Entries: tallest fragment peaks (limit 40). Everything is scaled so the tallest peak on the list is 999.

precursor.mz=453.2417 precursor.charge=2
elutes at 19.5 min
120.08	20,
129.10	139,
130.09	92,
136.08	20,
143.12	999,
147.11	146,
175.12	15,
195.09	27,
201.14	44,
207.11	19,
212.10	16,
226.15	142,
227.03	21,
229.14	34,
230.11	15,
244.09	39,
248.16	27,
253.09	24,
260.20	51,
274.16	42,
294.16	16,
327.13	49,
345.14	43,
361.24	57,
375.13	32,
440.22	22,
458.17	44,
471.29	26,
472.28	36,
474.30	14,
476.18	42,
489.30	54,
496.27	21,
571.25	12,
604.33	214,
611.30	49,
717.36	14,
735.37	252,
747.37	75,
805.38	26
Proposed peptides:
1. (cam)-IMDQTLK - 85%
Modified residues: carbamidomethylation on the N-terminus; Molecular formula: C38H68N10O13S; Intensity explained: 78%; Cleavages seen: 6 of 6; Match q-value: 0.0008; Precursor neutral mass: 904.469 Da
Fragment matches:
mz,ion
147.11,y1
260.20,y2
361.24,y3
489.30,y4
604.33,y5
735.37,y6
129.10,y1-H2O
130.09,y1-NH3
471.29,y4-H2O
472.28,y4-NH3
294.16,y5-NH3++
717.36,y6-H2O
143.12,a1
274.16,a2
212.10,internal-QT-H2O
230.11,internal-QT
244.09,internal-DQ
327.13,internal-DQT-H2O
345.14,internal-DQT
375.13,internal-MDQ
476.18,internal-MDQT

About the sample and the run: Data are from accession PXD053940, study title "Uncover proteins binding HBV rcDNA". Source organism: Homo sapiens. Biotinylated HBV rcDNA on streptavidin magnetic beads incubated 5 min with HepG2-NTCP-K7 extract; washed, proteins eluted in 8 M urea, digested; LC-MS/MS on Orbitrap Exploris 480. Experimental condition: strain: HepG2-NTCP-K7; material: cell extract; time: 5 min; extract: streptavidin bead pull-down, urea elution. Protease used: trypsin. Run on Orbitrap Exploris 480, fragmented with HCD.